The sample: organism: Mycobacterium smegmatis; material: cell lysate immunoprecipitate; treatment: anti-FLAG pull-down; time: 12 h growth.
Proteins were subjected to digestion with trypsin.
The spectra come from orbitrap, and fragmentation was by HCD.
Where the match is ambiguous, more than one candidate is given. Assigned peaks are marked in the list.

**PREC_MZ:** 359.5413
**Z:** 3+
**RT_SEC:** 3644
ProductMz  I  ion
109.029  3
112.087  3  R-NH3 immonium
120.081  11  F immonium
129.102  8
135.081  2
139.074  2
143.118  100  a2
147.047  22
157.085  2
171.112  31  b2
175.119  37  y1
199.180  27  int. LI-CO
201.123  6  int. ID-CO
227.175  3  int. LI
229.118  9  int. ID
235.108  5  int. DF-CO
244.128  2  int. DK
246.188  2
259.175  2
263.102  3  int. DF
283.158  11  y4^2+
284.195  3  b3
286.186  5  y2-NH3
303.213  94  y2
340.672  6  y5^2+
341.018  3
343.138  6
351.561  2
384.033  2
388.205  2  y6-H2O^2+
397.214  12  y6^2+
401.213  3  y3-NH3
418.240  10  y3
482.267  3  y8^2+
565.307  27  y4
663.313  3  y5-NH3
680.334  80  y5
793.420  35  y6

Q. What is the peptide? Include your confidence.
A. LGLIDFDKR 99%

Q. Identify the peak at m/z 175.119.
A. The signal at m/z 175.119 is annotated y1: the last residue (R), charge 1+.

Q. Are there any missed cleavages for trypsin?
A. The number of missed sites is 1: after K8.